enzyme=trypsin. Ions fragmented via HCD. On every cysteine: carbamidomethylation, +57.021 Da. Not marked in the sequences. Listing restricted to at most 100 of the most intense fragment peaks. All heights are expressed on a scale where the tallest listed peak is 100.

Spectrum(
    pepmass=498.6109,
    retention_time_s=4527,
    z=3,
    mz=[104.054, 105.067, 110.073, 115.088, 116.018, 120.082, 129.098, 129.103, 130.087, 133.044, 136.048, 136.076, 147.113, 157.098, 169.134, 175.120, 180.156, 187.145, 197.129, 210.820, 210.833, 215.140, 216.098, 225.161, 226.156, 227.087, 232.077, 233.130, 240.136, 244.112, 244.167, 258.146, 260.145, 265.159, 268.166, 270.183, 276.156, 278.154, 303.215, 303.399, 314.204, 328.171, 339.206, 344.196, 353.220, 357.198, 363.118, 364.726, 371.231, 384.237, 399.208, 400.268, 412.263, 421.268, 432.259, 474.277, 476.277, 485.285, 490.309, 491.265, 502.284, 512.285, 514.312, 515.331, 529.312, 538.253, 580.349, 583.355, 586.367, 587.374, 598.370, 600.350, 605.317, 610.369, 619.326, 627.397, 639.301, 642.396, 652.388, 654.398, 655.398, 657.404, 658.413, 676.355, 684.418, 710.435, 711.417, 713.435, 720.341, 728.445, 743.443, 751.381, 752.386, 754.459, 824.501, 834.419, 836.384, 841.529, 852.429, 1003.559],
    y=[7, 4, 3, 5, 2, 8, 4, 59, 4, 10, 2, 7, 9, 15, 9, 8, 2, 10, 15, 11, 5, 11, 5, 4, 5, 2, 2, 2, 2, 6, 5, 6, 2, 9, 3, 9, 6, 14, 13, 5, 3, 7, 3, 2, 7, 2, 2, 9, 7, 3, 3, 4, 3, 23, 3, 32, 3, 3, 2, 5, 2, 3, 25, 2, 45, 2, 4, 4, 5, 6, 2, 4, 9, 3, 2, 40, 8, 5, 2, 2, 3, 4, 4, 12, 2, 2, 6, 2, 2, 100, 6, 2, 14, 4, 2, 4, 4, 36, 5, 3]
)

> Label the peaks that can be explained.
175.12 -> y1 | 303.22 -> y2 | 432.26 -> y3 | 529.31 -> y4 | 265.16 -> y4++ | 642.40 -> y5 | 743.44 -> y6 | 1003.56 -> y8 | 502.28 -> y8++ | 216.10 -> b2 | 344.20 -> b3 | 491.27 -> b4 | 751.38 -> b6 | 852.43 -> b7 | 512.29 -> y4-NH3 | 834.42 -> b7-H2O | 120.08 -> Imm-F | 136.08 -> Imm-Y

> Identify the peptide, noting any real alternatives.
SQKFPYTIPEKR
Confidence: high

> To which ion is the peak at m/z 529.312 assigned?
m/z 529.312 corresponds to y4, i.e. the last 4 residues (PEKR), charge 1+.

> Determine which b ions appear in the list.
b2, b3, b4, b6 and b7.